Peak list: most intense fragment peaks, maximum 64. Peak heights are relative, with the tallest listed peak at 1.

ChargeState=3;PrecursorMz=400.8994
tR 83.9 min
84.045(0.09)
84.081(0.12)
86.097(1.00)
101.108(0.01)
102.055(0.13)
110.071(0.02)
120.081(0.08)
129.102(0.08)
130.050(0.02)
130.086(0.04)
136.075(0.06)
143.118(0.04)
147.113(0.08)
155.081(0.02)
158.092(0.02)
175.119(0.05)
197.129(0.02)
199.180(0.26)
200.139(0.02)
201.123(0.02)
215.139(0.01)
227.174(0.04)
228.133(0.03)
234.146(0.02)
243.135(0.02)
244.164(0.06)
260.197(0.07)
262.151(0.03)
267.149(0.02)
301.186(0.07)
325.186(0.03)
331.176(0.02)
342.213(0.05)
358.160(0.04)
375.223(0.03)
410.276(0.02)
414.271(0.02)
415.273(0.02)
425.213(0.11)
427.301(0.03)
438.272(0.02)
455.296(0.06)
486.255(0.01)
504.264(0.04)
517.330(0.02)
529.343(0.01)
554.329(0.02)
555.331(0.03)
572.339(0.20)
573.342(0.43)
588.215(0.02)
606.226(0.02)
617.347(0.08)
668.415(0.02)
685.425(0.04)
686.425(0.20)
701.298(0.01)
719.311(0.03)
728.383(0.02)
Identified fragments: 84.05: imm(E-18) | 84.08: imm(K-17) | 86.10: imm(L/I) | 101.11: a1 | 102.06: imm(E) | 129.10: y1-18 | 130.09: y1-17 | 147.11: y1 | 260.20: y2 | 325.19: b3-17 | 342.21: b3 | 358.16: int. LED | 375.22: y3 | 427.30: a4 | 438.27: b4-17 | 455.30: b4 | 486.26: y4-18 | 504.26: y4 | 617.35: y5 | 728.38: y6-18
Interpretation: KVNIELEDLK 99%
Molecular formula: C53H93N13O18
Precursor error: +0.2 ppm
Share of listed intensity explained: 49%
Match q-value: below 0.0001
Source protein: AP-1 complex subunit mu-1-I (APM1, Q00776)
Organism: Saccharomyces cerevisiae
Order not fixed by the main ion series: K1-N3

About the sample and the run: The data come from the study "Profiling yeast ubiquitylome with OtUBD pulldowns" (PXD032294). Taxonomy: Saccharomyces cerevisiae. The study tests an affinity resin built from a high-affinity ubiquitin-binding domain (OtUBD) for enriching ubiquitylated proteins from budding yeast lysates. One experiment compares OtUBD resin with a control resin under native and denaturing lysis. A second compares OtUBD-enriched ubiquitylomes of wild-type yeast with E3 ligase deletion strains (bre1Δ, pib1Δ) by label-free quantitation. Conditions of this sample: material: whole cell lysate, affinity pulldown eluate; medium: YPD; time: mid-exponential phase. Digestion was done with trypsin. MS/MS acquired on Q Exactive.